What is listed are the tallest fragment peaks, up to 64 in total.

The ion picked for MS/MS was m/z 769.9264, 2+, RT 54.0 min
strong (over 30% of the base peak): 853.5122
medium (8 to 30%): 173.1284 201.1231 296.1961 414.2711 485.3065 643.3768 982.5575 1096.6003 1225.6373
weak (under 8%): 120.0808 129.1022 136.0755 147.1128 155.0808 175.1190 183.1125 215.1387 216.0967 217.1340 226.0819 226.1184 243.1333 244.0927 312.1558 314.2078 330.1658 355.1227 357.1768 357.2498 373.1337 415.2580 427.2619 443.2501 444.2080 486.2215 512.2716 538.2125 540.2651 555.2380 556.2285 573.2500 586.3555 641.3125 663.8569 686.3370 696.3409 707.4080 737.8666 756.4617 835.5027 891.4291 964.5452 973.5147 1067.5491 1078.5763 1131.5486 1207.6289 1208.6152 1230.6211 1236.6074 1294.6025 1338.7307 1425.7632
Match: ISIENEPLGTAGPLK
Estimated probability: 0.99
Precursor mass error: +2.0 ppm; Intensity explained: 87%; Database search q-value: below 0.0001; Organism: Sordaria macrospora; Neutral mass: 1537.838 Da; Termini: one end was not made by the enzyme; Order not fixed by the main ion series: P13-L14
Fragment matches: 129.10 [y1-H2O] | 147.11 [y1] | 155.08 [internal GP] | 173.13 [a2] | 183.11 [b2-H2O] | 201.12 [b2] | 215.14 [internal IE-CO] | 216.10 [internal EN-CO] | 226.08 [internal EN-H2O] | 226.12 [internal AGP] | 243.13 [internal IE] | 244.09 [internal EN] | 296.20 [b3-H2O] | 312.16 [internal SIE-H2O] | 314.21 [b3] | 330.17 [internal SIE] | 355.12 [internal ENE-H2O] | 357.18 [internal IEN] | 357.25 [y3] | 373.13 [internal ENE] | 414.27 [y4] | 415.26 [a4] | 427.26 [y9++] | 443.25 [b4] | 444.21 [internal SIEN] | 485.31 [y5] | 486.22 [internal IENE] | 540.27 [b5-NH3] | 586.36 [y6] | 643.38 [y7] | 686.34 [b6] | 756.46 [y8] | 835.50 [y9-H2O] | 853.51 [y9] | 964.55 [y10-H2O] | 982.56 [y10] | 1096.60 [y11] | 1207.63 [y12-H2O] | 1208.62 [y12-NH3] | 1225.64 [y12] | 1338.73 [y13] | 1425.76 [y14]

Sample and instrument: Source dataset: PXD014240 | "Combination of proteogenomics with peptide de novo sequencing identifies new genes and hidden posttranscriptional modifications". The sample is from Sordaria macrospora. Sample conditions: strain: R19027 (wild type); genotype: wild type; genome: PRJNA391581; material: mycelium; time: 7 days; medium: BMM liquid medium; method: trypsin digestion, pH 8. Digestion enzyme: trypsin.